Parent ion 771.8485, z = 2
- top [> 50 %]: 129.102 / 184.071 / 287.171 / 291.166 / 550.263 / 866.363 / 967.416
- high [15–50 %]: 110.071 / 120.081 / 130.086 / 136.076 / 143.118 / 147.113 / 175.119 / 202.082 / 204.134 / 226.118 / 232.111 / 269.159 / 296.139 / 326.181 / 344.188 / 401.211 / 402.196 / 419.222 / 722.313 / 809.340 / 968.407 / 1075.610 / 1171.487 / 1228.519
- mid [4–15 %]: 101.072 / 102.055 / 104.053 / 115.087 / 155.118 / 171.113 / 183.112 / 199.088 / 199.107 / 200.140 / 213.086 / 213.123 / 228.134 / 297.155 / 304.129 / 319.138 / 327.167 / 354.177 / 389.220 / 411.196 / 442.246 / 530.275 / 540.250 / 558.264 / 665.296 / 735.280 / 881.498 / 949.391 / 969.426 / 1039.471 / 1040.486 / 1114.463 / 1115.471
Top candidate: GSGLGGFTGSGDMQSGK
Conf.: high
Competing matches: none
Calculated mass: 1541.6780 Da; Cleavages seen: 14 of 16; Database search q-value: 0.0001; From protein: Synaptojanin-1 (dot, Q7SFD6); Position in protein: 255-271; Organism: Neurospora crassa
Peak labels: 147.113 is y1, 204.134 is y2, 291.166 is y3, 419.222 is y4, 550.263 is y5, 665.296 is y6, 722.313 is y7, 809.340 is y8, 866.363 is y9, 967.416 is y10, 1114.463 is y11, 1171.487 is y12, 1228.519 is y13, 202.082 is b3, 129.102 is y1-H2O, 130.086 is y1-NH3, 401.211 is y4-H2O, 402.196 is y4-NH3, 949.391 is y10-H2O, 184.071 is b3-H2O, 297.155 is b4-H2O, 354.177 is b5-H2O, 411.196 is b6-H2O, 558.264 is b7-H2O, 143.118 is internal GL-CO, 171.113 is internal GL, 228.134 is internal GLG, 101.072 is imm Q, 104.053 is imm M, 120.081 is imm F, 1115.471 is y11+i

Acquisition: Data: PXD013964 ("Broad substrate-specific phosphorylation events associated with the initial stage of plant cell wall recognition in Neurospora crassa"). The material is from Neurospora crassa. Recorded for this sample: strain: FGSC 2489; genotype: wild type; medium: Vogel's salts, pre-grown on 2% sucrose; treatment: glucomannodextrins; dose: 2 mM; time: 2 minute. The digestion used trypsin. Instrument used: Q Exactive.